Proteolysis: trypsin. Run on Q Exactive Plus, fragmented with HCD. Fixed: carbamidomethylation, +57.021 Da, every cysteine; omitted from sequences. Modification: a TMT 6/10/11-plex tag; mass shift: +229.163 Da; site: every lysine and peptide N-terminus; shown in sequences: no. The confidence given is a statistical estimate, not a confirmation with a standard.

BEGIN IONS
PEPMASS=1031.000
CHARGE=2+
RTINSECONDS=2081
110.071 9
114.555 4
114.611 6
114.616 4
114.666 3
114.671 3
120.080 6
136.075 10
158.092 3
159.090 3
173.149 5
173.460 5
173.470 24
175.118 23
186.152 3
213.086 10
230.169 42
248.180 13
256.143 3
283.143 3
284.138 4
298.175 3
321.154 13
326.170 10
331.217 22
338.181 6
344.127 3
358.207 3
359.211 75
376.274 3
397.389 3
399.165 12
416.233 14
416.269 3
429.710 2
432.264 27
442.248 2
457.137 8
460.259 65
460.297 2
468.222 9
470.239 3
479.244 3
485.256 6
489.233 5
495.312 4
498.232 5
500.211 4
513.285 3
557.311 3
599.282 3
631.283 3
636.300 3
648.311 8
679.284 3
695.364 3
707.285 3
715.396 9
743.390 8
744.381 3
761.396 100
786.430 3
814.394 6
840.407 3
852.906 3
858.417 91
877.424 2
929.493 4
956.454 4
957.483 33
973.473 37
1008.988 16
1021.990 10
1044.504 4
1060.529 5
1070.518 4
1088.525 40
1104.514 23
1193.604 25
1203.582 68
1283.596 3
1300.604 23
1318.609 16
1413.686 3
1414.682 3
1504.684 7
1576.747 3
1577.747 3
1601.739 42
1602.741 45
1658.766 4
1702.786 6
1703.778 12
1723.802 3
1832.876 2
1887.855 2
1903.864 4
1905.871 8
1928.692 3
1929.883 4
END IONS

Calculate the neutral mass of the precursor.
M = (m/z − 1.00728) × 2 = 2059.985 Da.

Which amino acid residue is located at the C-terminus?
Arginine (R).

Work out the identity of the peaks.
175.118 -> y1 | 338.181 -> y2 | 648.311 -> y4 | 761.396 -> y5 | 973.473 -> y7 | 1104.514 -> y8 | 1203.582 -> y9 | 1318.609 -> y10 | 1504.684 -> y11 | 1601.739 -> y12 | 1702.786 -> y13 | 359.211 -> b1 | 460.259 -> b2 | 557.311 -> b3 | 743.390 -> b4 | 858.417 -> b5 | 957.483 -> b6 | 1088.525 -> b7 | 1300.604 -> b9 | 1413.686 -> b10 | 1576.747 -> b11 | 1723.802 -> b12 | 158.092 -> y1-NH3 | 321.154 -> y2-NH3 | 468.222 -> y3-NH3 | 631.283 -> y4-NH3 | 956.454 -> y7-NH3 | 442.248 -> b2-H2O | 840.407 -> b5-H2O | 1070.518 -> b7-H2O | 331.217 -> a1 | 432.264 -> a2 | 715.396 -> a4 | 929.493 -> a6 | 1060.529 -> a7 | 1021.990 -> precursor-H2O^2+ | 213.086 -> int(PD) | 256.143 -> int(PW-CO) | 284.138 -> int(PW) | 326.170 -> int(PDL) | 344.127 -> int(MPD) | 399.165 -> int(PWD) | 489.233 -> int(PDLY) | 498.232 -> int(PWDV) | 500.211 -> int(TPWD) | 636.300 -> int(PDLYF) | 120.080 -> imm F | 136.075 -> imm Y | 159.090 -> imm W | 230.169 -> intact tag | 1414.682 -> b10 isotope | 1577.747 -> b11 isotope | 1602.741 -> y12 isotope | 1703.778 -> y13 isotope

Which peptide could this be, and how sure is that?
ETPWDVMPDLYFYR (firm)